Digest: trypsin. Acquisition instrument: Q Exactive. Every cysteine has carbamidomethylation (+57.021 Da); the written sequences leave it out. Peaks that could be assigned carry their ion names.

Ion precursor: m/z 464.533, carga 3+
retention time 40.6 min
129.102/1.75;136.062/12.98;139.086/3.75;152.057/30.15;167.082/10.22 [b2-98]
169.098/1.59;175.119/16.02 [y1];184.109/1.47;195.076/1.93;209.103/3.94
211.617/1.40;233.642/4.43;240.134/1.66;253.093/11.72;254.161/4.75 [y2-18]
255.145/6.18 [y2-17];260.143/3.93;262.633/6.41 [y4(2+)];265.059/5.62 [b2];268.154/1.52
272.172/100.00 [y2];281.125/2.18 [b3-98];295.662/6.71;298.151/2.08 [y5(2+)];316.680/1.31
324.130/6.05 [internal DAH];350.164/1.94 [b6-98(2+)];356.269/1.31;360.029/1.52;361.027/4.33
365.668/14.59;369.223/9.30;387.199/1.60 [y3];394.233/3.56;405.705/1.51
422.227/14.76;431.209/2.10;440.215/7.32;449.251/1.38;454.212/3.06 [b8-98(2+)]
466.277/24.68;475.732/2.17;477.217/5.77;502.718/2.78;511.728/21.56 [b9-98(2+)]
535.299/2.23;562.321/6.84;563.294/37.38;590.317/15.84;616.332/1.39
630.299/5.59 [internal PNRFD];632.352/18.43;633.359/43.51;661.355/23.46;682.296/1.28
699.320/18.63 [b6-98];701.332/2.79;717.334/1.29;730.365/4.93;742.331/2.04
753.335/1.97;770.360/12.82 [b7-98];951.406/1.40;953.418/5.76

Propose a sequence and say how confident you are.
S(+79.97)PNRFDAHDPR
Probability: 99%
Competing matches: nothing close